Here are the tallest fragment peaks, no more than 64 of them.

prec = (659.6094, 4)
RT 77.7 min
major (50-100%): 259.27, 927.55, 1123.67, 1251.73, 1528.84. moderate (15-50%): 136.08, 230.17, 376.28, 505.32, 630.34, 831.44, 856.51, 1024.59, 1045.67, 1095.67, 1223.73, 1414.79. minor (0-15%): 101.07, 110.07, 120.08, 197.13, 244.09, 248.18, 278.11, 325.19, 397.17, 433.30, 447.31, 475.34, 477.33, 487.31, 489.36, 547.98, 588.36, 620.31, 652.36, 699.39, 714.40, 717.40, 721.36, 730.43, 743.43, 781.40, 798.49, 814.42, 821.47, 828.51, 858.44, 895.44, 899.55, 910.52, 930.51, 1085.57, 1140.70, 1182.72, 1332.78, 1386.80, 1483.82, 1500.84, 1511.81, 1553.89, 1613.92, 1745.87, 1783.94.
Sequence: [TMT6plex]-REDLIAPVQYNLVNEM[Oxidation]EK[TMT6plex]
Estimated probability: 0.99
PTMs: a TMT 6/10/11-plex tag on the N-terminus, oxidation on M16 and a TMT 6/10/11-plex tag on K18
Monoisotopic mass: 2634.4093 Da
Error: -0.3 ppm
Intensity explained: 73%
Backbone bonds with an ion: 14 of 17
Source protein: Uncharacterized acyl--CoA ligase YtcI (ytcI, C0SPB0)
Location: 4-21
Organism: Bacillus subtilis
Order not shown by the fragments: R1-D3, P7-V8
Peak assignments: [(101.07, "imm. Q"), (136.08, "imm. Y"), (197.13, "int. PV"), (230.17, "tag ion"), (244.09, "int. NE"), (278.11, "int. YN"), (325.19, "int. PVQ"), (376.28, "y1"), (487.31, "y2-H2O"), (505.32, "y2"), (588.36, "y3-CH4SO"), (630.34, "b3"), (652.36, "y3"), (699.39, "b10-NH3++"), (717.40, "y4-CH4SO"), (743.43, "b4"), (781.40, "y4"), (821.47, "b12++"), (828.51, "a5"), (831.44, "y5-CH4SO"), (856.51, "b5"), (895.44, "y5"), (899.55, "a6"), (910.52, "b6-NH3"), (927.55, "b6"), (930.51, "y6-CH4SO"), (1095.67, "a8"), (1123.67, "b8"), (1223.73, "a9"), (1251.73, "b9"), (1386.80, "a10"), (1414.79, "b10"), (1500.84, "a11"), (1511.81, "b11-NH3"), (1528.84, "b11")]

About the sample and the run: Organism: Bacillus subtilis PY79. Sample conditions: strain: PY79; material: mature spores; extract: high pH reversed-phase peptide fraction; fraction: 3. The digest was prepared with trypsin. Acquisition instrument: Orbitrap Fusion.